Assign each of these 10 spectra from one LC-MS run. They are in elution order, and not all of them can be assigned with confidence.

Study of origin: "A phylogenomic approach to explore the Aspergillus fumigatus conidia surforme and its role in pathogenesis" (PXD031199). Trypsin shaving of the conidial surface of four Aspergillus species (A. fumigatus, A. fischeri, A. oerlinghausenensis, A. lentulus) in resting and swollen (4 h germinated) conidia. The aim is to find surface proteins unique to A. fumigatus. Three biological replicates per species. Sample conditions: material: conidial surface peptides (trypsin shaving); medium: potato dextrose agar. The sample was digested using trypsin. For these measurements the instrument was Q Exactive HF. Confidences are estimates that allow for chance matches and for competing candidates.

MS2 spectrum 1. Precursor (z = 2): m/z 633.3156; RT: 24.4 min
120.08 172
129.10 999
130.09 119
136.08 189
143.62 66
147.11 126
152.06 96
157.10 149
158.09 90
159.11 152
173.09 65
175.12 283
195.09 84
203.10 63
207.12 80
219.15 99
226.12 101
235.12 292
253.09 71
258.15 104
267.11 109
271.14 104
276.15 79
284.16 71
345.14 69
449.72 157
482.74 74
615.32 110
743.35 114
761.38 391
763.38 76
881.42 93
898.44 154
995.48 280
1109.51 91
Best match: GVNPHENEITR
Confidence in the match: 85%
Elemental formula: C52H84N18O19; Calculated mass: 1264.6160 Da
Fragment assignments:
- a(2)+, 129.10
- b(2)+, 157.10
- y(1)-NH3+, 158.09
- y(1)+, 175.12
- int. PH-CO, 207.12
- int. PH, 235.12
- int. HE, 267.11
- b(3)+, 271.14
- y(7)++, 449.72
- y(6)+, 761.38
- y(7)-NH3+, 881.42
- y(7)+, 898.44
- y(8)+, 995.48

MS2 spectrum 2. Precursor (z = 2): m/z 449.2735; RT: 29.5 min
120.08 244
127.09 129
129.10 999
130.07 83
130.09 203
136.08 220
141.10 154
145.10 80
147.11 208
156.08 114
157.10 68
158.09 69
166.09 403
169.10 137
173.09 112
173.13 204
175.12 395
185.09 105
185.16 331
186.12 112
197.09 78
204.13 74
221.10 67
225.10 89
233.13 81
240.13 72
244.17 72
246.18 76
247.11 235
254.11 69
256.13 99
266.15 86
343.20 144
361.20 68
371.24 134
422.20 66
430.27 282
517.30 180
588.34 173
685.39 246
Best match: IVPASPSVK
Confidence in the match: 95%
Elemental formula: C41H72N10O12; Calculated mass: 896.5331 Da
Fragment assignments:
- y(1)-H2O+, 129.10
- y(1)-NH3+, 130.09
- y(1)+, 147.11
- a(2)+, 185.16
- y(2)+, 246.18
- int. PAS, 256.13
- y(7)++, 343.20
- y(4)+, 430.27
- y(5)+, 517.30
- y(6)+, 588.34
- y(7)+, 685.39

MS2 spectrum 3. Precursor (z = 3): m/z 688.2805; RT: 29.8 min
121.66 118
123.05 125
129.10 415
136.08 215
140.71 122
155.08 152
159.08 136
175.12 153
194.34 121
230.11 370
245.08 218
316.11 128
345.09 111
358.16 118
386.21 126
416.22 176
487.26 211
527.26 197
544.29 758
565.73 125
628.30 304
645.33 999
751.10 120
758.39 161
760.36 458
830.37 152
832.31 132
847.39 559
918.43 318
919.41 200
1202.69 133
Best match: unknown

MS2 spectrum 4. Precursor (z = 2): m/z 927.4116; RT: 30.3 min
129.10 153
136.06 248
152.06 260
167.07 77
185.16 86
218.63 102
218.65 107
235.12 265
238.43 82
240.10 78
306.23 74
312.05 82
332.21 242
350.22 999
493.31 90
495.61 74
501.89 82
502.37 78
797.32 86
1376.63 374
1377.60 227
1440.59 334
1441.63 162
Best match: not identified

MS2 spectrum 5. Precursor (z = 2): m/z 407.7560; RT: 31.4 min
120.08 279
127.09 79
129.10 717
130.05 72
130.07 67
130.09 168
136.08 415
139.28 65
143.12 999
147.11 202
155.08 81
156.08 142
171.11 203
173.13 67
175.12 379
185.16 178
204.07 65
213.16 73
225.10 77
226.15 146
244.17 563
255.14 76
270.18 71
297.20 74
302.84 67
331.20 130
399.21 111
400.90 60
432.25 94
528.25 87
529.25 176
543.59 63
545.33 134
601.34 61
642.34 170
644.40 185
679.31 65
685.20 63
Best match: AVVITSPK
Confidence in the match: 95%
Elemental formula: C37H67N9O11; Calculated mass: 813.4960 Da
Fragment assignments:
- y(1)-H2O+, 129.10
- y(1)-NH3+, 130.09
- a(2)+, 143.12
- y(1)+, 147.11
- b(2)+, 171.11
- int. VI-CO, 185.16
- int. VI, 213.16
- y(2)-H2O+, 226.15
- y(2)+, 244.17
- b(3)+, 270.18
- y(3)+, 331.20
- y(4)+, 432.25
- y(5)+, 545.33
- y(6)+, 644.40

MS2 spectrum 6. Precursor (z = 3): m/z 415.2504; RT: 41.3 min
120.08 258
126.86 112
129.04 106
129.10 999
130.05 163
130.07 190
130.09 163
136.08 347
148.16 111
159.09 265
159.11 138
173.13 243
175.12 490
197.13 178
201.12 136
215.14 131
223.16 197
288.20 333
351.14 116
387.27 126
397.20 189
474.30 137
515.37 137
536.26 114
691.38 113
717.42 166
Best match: EETLKQKVLR
Confidence in the match: 80%
Fragment assignments:
- y(1)+, 175.12
- y(2)+, 288.20
- y(3)+, 387.27
- y(4)+, 515.37

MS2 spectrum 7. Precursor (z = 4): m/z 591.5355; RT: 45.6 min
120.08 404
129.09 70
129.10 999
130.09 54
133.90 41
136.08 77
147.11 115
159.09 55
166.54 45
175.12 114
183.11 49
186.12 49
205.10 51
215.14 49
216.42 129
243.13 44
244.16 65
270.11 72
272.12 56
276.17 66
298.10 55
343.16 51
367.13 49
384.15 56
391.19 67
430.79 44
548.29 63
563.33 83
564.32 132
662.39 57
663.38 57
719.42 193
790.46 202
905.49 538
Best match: unknown

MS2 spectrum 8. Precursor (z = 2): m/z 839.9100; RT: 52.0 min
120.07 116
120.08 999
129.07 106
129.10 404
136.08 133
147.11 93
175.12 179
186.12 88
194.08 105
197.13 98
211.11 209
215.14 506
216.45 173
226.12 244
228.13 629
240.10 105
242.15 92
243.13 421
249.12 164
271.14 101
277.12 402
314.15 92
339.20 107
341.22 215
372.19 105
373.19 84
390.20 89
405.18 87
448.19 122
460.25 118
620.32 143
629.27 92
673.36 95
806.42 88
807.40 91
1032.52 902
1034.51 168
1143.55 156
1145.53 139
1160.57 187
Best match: EIFEQPESVVNTMR
Confidence in the match: 95%
Elemental formula: C72H115N19O25S; Calculated mass: 1677.8032 Da
Fragment assignments:
- imm(F), 120.08
- y(1)+, 175.12
- a(2)+, 215.14
- int. QP, 226.12
- b(2)+, 243.13
- int. FE-CO, 249.12
- int. FE, 277.12
- b(3)-H2O+, 372.19
- b(3)+, 390.20
- int. FEQ, 405.18
- y(5)+, 620.32
- y(7)+, 806.42
- y(9)+, 1032.52
- y(10)-NH3+, 1143.55
- y(10)+, 1160.57

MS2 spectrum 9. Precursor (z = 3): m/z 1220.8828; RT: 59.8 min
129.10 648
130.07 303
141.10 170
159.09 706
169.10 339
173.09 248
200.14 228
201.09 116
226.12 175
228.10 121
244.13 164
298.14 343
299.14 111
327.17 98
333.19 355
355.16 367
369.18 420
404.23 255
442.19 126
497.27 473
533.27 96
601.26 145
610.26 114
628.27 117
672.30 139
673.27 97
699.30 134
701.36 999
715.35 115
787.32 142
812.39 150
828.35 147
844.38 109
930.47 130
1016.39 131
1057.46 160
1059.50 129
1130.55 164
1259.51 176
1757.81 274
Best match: none found

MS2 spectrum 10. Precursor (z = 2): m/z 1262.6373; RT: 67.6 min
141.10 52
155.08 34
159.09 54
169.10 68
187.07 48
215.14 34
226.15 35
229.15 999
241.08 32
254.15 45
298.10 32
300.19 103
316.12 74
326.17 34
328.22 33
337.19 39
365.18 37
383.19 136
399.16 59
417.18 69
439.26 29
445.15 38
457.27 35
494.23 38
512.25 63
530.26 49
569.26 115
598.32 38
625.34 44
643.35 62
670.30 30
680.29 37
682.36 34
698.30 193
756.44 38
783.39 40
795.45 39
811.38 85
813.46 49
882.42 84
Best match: none found